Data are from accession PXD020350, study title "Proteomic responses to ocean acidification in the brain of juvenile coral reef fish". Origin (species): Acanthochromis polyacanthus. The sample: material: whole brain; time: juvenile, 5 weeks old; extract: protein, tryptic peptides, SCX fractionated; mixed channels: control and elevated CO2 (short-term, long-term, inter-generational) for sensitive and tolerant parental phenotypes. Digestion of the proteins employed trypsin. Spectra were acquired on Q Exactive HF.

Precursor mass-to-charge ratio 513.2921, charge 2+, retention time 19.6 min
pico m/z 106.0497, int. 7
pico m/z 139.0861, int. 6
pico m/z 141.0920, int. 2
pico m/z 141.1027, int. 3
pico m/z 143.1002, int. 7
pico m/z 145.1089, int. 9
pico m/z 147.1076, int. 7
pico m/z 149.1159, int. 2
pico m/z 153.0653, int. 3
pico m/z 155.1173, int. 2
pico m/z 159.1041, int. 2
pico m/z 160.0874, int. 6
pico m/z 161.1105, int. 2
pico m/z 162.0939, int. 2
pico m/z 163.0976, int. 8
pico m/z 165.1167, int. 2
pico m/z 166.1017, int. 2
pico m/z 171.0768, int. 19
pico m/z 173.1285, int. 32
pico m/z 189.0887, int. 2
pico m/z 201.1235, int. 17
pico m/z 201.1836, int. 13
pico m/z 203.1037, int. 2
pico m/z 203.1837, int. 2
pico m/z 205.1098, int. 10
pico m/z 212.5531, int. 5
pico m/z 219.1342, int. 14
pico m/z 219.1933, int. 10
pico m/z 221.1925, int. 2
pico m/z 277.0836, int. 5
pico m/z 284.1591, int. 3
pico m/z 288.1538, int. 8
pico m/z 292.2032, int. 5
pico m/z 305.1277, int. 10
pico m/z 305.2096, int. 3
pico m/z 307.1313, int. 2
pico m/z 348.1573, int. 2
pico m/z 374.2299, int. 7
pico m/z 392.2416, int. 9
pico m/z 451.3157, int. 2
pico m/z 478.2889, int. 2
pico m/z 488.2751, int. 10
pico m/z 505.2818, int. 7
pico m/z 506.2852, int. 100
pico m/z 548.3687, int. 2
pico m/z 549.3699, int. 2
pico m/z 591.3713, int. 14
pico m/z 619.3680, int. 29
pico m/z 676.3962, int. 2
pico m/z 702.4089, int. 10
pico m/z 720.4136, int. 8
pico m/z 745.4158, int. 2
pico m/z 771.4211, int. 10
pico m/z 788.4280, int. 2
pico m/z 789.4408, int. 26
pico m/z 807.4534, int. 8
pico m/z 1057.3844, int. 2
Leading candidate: [iTRAQ8plex]-SNITSLS
Chance of being right: 99%
Could also be: nothing close
Modified residues: an iTRAQ 8-plex tag on the N-terminus | Formula: C36[13C]7H76N11[15N]O16 | Calculated monoisotopic mass: 1024.5707 Da | Explained intensity: 54% | Observed mass: 1024.570 Da | Residues the ladder does not order: none
Peak labels:
* 106.05 = y1
* 201.12 = y2-H2O
* 219.13 = y2
* 288.15 = y3-H2O
* 305.21 = tag ion
* 392.24 = b1
* 478.29 = a2
* 488.28 = b2-H2O
* 506.29 = b2
* 591.37 = a3
* 619.37 = b3
* 702.41 = b4-H2O
* 720.41 = b4
* 789.44 = b5-H2O
* 807.45 = b5